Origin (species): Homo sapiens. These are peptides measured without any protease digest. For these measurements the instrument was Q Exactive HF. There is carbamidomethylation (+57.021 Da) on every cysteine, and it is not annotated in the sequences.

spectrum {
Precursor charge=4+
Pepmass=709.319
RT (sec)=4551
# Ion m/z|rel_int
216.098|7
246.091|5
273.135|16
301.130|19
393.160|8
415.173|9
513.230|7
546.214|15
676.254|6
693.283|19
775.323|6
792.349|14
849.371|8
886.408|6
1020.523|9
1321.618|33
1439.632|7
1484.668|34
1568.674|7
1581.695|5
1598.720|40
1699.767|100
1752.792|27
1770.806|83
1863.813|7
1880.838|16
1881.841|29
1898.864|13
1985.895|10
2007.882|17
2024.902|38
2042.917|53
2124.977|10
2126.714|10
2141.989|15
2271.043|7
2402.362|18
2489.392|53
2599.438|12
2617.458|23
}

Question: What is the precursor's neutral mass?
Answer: Multiplying (m/z − 1.00728) by 4 gives a neutral mass of 2833.247 Da.

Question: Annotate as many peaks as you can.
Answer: 513.23: y4; 1020.52: y8; 1321.62: y11 +GED; 1484.67: y12 +Y; 1598.72: y13 +N; 1699.77: y14 +T; 1770.81: y15 +A; 1898.86: y16 +Q; 1985.90: y17 +S; 2042.92: y18 +G; 2141.99: y19 +V; 301.13: b2 +NW; 415.17: b3 +N; 546.21: b4 +M; 693.28: b5 +F; 792.35: b6 +V; 849.37: b7 +G; 1581.70: y13-NH3; 1752.79: y15-H2O; 1880.84: y16-H2O; 1881.84: y16-NH3; 2024.90: y18-H2O; 2124.98: y19-NH3; 2271.04: y20-H2O; 676.25: b5-NH3; 775.32: b6-NH3; 273.14: a2; 216.10: int. SQ; 246.09: int. NM; 393.16: int. NMF

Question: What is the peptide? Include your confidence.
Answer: NWNMFVGSQATNYGEDLTRHHDEL
Reliability: 99%
Also possible: none found